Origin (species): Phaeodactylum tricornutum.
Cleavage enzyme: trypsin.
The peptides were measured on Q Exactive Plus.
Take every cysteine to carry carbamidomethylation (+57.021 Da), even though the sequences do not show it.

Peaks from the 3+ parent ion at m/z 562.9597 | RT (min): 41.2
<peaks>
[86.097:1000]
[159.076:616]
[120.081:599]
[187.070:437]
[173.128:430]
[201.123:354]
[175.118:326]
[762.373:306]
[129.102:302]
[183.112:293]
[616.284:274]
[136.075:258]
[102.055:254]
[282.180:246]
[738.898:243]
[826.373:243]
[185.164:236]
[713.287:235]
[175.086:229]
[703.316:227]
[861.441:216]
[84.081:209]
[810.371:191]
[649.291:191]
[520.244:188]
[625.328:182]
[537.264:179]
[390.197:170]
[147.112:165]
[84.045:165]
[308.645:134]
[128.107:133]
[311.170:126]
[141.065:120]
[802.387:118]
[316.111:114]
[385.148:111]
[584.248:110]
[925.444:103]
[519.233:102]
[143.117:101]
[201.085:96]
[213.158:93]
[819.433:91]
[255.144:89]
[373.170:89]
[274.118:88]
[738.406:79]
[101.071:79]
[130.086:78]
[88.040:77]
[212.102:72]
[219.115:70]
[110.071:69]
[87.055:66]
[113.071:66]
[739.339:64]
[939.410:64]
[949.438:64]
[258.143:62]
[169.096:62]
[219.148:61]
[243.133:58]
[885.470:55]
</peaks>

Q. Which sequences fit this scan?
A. {"DAKPNVLFVSPSCPR": "99%"}

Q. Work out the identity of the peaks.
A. 175.118 -> y1 | 519.233 -> y4 | 616.284 -> y5 | 308.645 -> y5(2+) | 703.316 -> y6 | 802.387 -> y7 | 187.070 -> b2 | 625.328 -> b6 | 738.406 -> b7 | 255.144 -> y2-NH3 | 88.040 -> a1 | 159.076 -> a2 | 311.170 -> internal PNV | 84.081 -> immonium K-NH3 | 86.097 -> immonium L/I | 87.055 -> immonium N | 120.081 -> immonium F